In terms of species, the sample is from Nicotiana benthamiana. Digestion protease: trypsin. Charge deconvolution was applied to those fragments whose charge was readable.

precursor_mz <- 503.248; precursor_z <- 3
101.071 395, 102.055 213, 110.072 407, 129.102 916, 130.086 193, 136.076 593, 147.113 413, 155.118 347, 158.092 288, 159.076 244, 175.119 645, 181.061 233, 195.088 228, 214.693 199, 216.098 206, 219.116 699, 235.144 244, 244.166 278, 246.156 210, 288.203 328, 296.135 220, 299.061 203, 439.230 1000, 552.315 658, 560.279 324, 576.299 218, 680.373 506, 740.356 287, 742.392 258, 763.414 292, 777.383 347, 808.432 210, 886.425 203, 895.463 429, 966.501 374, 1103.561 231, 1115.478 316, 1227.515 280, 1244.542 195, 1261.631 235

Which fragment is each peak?
y(3) 439.230; a(2) 219.116; y(4) 552.315; y(1) 175.119; Imm-Y 136.076; y(5) 680.373; y(7) 895.463; Imm-H 110.072; Imm-Q 101.071; y(8) 966.501; y(1)-17 158.092; internal SA 159.076; y(11) 1261.631; y(9) 1103.561; internal SAH 296.135; y(6) 808.432; internal SQ 216.098

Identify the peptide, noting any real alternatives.
M[Oxidation]VSAHASQQIYTR
Certainty: very strong, 99%
Next best: -

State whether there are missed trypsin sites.
No, none.

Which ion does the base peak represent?
m/z 439.230 is due to y(3), that is, the last 3 residues (YTR), charge 1+.